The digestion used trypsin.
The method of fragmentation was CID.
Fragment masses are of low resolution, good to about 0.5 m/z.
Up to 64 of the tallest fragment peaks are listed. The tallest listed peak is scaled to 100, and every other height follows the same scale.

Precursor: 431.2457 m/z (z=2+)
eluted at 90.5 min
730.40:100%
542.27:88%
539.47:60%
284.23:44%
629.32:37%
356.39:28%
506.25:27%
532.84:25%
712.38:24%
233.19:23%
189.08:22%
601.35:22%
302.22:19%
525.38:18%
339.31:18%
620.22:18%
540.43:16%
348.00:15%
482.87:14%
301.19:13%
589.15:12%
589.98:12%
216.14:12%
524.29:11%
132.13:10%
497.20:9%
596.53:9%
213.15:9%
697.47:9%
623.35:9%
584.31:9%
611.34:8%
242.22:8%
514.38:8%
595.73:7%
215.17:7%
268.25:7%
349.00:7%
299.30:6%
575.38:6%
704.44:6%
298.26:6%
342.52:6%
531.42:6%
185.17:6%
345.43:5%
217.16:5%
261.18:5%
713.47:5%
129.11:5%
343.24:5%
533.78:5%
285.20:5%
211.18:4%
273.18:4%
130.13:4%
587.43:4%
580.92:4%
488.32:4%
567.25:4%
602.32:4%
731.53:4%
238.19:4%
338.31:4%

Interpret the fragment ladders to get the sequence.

Charge 2+ and m/z 431.2457 put the neutral mass of the precursor at 860.477 Da.

Reading the y ions from the C-terminus, with water plus a proton (19.018) as the start:
y1 132.13: +113.11 = L/I
y2 233.19: +101.06 = T
y4 506.25: +273.06 = a gap, perhaps C(+57.02) + L/I, or S + W
y5 620.22: +113.97 = N
From the end of the y ladder to the whole peptide (MH+): 241.26 = a gap, perhaps K/Q + L/I

In the b series, reading runs from the N-terminus and begins at a proton (1.007):
b2 242.22: +241.21 = a gap, perhaps K/Q + L/I
b4 542.27: +300.05 = a gap, perhaps H + Y, or N + W
b5 629.32: +87.05 = S
b6 730.40: +101.08 = T
Between the last b ion and the whole peptide (MH+ - H2O): 113.07 = L/I

Across the two ladders, b 542.27 to the complement of y 506.25: 186.03 = W

What the steps support is (241.21 Da)NWSTL; they leave the rest open. Leu and Ile weigh the same, so both are written L.

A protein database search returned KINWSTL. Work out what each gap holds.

241.21 = KI (calculated 241.179)
Peptide mass: 860.476 Da (calculated).

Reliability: confident, 99%
Ion assignments:
132.13,y1
215.17,y2-H2O
216.14,y2-NH3
233.19,y2
242.22,b2
302.22,y3-H2O
338.31,b3-H2O
488.32,y4-H2O
506.25,y4
524.29,b4-H2O
525.38,b4-NH3
542.27,b4
601.35,a5
611.34,b5-H2O
620.22,y5
629.32,b5
712.38,b6-H2O
730.40,b6
731.53,b6 M+1